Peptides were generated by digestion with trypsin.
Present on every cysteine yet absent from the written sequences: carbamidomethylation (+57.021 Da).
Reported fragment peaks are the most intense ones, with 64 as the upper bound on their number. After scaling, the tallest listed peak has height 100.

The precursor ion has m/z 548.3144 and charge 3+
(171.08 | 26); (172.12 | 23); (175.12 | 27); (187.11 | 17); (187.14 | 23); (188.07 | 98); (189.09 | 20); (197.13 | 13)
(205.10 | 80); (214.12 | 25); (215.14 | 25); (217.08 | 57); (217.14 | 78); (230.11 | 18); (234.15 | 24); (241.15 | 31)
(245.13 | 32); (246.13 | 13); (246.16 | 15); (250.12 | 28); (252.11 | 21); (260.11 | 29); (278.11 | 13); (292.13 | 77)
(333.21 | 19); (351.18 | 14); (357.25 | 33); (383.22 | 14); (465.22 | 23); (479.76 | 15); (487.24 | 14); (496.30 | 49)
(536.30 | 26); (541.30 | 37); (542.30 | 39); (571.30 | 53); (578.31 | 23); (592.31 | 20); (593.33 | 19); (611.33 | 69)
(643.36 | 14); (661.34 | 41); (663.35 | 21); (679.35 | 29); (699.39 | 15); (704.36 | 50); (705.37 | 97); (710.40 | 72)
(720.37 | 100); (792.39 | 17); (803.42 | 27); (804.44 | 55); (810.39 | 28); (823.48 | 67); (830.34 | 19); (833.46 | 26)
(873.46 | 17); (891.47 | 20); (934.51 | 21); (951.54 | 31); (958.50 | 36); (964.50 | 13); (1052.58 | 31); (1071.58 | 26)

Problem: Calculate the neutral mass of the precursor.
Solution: 1641.921 Da, obtained as 3 × (m/z − 1.00728).

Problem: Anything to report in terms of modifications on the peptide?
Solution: None to report.

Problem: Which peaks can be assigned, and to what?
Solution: 217.14 [a2], 571.30 [y5], 958.50 [y9], 245.13 [b2], 175.12 [y1], 536.30 [y10(2+)], 1071.58 [y10], 479.76 [y9(2+)], 699.39 [y6], 643.36 [y12(2+)]

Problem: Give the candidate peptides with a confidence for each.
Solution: MLITILGTTKPNANR
Confidence: 0.99

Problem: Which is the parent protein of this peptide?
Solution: Galectin (LGALS3, M3Y2X7, Mustela putorius), residues 167 to 181.

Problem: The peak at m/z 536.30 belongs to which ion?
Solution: Identity of m/z 536.30: y10(2+) - the last 10 residues (LGTTKPNANR), charge 2+.

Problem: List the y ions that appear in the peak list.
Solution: y1, y5, y6, y9, y10 and y12.